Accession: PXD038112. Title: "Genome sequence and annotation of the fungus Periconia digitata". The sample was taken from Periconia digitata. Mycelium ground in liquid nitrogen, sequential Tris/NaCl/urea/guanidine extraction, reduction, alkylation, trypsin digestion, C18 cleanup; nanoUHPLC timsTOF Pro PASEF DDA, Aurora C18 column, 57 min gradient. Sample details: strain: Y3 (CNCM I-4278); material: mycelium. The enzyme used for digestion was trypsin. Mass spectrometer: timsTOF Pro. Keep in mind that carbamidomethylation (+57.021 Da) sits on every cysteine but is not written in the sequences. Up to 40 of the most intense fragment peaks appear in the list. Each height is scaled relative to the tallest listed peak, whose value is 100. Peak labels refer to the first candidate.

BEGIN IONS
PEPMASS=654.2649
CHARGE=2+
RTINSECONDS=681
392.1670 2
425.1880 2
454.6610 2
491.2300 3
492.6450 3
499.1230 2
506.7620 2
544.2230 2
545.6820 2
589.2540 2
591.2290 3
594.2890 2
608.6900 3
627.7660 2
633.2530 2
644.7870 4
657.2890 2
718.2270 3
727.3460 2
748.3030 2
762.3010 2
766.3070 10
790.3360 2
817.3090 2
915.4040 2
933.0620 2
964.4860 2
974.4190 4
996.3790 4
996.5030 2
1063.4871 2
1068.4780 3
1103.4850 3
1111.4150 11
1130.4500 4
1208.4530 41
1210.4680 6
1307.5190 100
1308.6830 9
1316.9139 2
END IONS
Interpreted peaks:
- 392.1670: y3+ +GCR
- 491.2300: y4+ +V
- 766.3070: y6+ +CD
- 996.3790: y8+ +TE
- 1111.4150: y9+ +D
- 1208.4530: y10+ +P
- 817.3090: b7+
- 1307.5190: precursor+
- 718.2270: internal PDTECD
Peptide matches:
#1 VPDTECDVGCR	99%
Mods: only the fixed ones; Calculated mass: 1306.5282 Da; Mass error: -9.9 ppm; Explained intensity: 68%; Bonds covered: 6 of 10; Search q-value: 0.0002; Protein match: WSC domain-containing protein (PDIGIT_LOCUS11998, A0A9W4UPQ0); Taxon: Periconia digitata; Observed mass: 1306.515 Da; Residues the ladder does not order: T4-E5, C6-D7, G9-R11